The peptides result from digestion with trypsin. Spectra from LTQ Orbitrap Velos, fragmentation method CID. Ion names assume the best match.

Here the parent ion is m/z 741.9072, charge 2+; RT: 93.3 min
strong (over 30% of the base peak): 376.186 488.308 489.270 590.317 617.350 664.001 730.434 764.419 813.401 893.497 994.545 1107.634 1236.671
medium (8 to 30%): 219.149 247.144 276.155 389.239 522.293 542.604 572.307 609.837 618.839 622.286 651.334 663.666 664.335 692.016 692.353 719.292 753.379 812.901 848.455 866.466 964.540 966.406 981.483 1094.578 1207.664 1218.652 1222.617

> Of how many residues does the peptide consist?
Number of residues: 12.

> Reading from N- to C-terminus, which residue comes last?
K (lysine).

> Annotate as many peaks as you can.
- a2, 219.149
- b2, 247.144
- y2, 276.155
- b3, 376.186
- y3, 389.239
- y4, 488.308
- b4, 489.270
- b5-H2O, 572.307
- b5, 590.317
- y10-H2O(2+), 609.837
- y5, 617.350
- y10(2+), 618.839
- y6, 730.434
- b6, 753.379
- b7-H2O, 848.455
- b7, 866.466
- y7, 893.497
- y8, 994.545
- b9, 1094.578
- y9, 1107.634
- b10, 1207.664
- y10-H2O, 1218.652
- y10, 1236.671

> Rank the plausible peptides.
FVELTYLEVLEK
Estimated confidence: 0.99
Could also be: -

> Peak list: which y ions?
y2, y3, y4, y5, y6, y7, y8, y9 and y10.

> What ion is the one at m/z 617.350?
The signal at m/z 617.350 is annotated y5: the last 5 residues (EVLEK), charge 1+.

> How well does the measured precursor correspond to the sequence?
The computed m/z is 741.9082; the error is therefore -1.3 ppm.

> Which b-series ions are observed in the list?
b2, b3, b4, b5, b6, b7, b9 and b10.